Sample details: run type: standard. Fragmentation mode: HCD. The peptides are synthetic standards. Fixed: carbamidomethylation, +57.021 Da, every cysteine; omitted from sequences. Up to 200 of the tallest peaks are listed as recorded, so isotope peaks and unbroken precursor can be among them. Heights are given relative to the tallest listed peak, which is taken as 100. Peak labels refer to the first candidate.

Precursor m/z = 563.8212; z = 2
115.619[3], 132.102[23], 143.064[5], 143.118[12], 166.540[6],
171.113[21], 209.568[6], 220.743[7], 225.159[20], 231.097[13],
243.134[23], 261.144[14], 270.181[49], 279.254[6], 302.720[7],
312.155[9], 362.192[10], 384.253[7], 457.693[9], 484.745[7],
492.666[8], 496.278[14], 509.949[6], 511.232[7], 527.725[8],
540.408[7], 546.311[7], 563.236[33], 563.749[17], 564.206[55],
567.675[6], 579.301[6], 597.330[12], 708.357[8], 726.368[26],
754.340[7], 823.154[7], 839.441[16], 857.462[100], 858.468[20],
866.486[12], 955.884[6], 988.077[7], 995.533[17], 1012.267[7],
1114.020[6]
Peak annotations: y1 at 132.102, a2 at 143.118, b2 at 171.113, int. TE at 231.097, y2-H2O at 243.134, y2 at 261.144, b3 at 270.181, int. PVD at 312.155, y3 at 362.192, int. PVDAL at 496.278, y5 at 546.311, y8-H2O at 839.441, y8 at 857.462, y8 isotope at 858.468, b9 at 866.486, b10 at 995.533
ID: GLVPVDALTEI [confident]
Mods: none
Calculated monoisotopic mass: 1125.6281 Da
Backbone bonds with an ion: 6 of 10